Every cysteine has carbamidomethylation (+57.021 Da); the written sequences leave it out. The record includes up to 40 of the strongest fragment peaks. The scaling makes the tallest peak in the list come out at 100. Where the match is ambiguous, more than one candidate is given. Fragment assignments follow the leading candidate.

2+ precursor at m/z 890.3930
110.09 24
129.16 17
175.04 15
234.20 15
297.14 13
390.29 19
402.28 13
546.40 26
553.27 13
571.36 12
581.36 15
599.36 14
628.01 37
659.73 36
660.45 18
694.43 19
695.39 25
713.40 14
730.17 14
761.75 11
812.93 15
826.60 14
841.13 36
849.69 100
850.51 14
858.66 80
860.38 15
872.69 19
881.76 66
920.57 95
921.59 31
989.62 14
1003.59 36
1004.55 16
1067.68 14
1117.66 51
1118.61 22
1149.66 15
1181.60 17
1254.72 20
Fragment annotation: [(175.04, "y1 +R"), (402.28, "y3 +NL"), (694.43, "y5 +YE"), (920.57, "y7 +PE"), (1067.68, "y8 +M(+15.99)"), (1181.60, "y9 +N"), (659.73, "y10(2+) +H"), (599.36, "b5"), (713.40, "b6 +N"), (860.38, "b7 +M(+15.99)"), (297.14, "b3-H2O"), (581.36, "b5-H2O"), (695.39, "b6-H2O"), (571.36, "a5"), (881.76, "parent-H2O(2+)"), (110.09, "imm. H"), (921.59, "y7 M+1")]
Ranked matches:
1) EQGFHNM(+15.99)PEYENLR (very strong, 99%)
Chemical formula: C76H110N22O26S
Calculated monoisotopic mass: 1778.7682 Da
Bonds covered: 7 of 13
From protein: Protein transport protein SEC23 (TGME49_291680, A0A125YTJ1)
Precursor neutral mass: 1778.771 Da
Residues the ladder does not order: E1-F4, P8-E9, Y10-E11, N12-L13

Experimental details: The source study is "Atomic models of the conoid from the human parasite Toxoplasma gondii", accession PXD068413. The sample analysed here came from Toxoplasma gondii. Cryo-EM structures of the Toxoplasma gondii conoid complexes were determined and conoid proteins identified. Proteomics of isolated conoid preparations (gel-separated, pooled sections) supported protein identification; a single run is deposited. The protease here was trypsin. Instrument used: Orbitrap Eclipse. Fragment tolerance: 0.5 m/z.